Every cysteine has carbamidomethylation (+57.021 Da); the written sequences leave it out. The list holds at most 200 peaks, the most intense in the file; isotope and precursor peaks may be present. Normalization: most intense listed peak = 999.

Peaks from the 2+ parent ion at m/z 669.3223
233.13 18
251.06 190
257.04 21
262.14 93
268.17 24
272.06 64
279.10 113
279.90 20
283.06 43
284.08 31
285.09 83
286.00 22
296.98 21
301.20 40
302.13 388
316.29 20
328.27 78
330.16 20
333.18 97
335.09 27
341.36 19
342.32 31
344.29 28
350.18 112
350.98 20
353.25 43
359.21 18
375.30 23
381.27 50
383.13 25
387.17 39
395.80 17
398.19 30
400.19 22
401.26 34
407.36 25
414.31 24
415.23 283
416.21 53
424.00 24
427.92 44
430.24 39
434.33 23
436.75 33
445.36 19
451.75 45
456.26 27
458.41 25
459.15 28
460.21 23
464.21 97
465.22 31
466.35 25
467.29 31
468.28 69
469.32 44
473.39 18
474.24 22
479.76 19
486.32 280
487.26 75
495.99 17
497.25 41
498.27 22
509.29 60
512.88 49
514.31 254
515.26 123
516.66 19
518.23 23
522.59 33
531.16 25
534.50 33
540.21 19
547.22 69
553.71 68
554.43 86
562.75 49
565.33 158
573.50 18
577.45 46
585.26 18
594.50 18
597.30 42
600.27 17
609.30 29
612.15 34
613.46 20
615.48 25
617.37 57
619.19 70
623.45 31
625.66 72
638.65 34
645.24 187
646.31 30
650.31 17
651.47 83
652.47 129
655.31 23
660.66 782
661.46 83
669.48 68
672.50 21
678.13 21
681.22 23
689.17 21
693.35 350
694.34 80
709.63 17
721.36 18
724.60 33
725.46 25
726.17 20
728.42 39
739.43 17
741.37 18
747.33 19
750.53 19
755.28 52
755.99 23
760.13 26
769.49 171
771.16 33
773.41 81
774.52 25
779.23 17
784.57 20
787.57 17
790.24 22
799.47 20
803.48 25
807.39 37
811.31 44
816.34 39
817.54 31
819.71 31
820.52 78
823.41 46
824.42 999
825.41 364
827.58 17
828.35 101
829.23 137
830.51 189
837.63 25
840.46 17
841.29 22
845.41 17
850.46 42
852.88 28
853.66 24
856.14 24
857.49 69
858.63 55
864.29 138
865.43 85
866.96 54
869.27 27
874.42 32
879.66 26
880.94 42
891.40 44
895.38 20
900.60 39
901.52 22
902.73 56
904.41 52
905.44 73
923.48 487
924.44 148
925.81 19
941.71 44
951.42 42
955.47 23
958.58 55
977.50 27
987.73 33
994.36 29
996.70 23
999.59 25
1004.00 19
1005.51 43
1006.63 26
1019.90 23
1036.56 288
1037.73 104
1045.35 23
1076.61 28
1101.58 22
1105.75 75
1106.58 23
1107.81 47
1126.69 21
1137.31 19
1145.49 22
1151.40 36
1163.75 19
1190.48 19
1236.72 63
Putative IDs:
- WDLVMQTMASR: 99%
Formula: C57H92N16O17S2 | Calculated mass: 1336.6268 Da | Share of listed intensity explained: 47% | Bond coverage: 8 of 10 | Measured neutral mass: 1336.630 Da
Matched peaks:
262.14	y2
285.09	b2-NH3
302.13	b2
333.18	y3
415.23	b3
416.21	b3 M+1
464.21	y4
465.22	y4 M+1
486.32	a4
514.31	b4
565.33	y5
645.24	b5
646.31	b5 M+1
660.66	prec-H2O(2+)
693.35	y6
694.34	y6 M+1
773.41	b6
774.52	b6 M+1
807.39	y7-NH3
824.42	y7
825.41	y7 M+1
874.42	b7
905.44	y8-H2O
923.48	y8
924.44	y8 M+1
1005.51	b8
1006.63	b8 M+1
1036.56	y9
1037.73	y9 M+1
1076.61	b9
1145.49	b10-H2O

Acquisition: The sample is from Cutibacterium granulosum DSM 20700. Proteins were cut into peptides with trypsin. Note that the data were acquired on Orbitrap Fusion Lumos with CID fragmentation. Fragment m/z values are accurate only to about 0.5.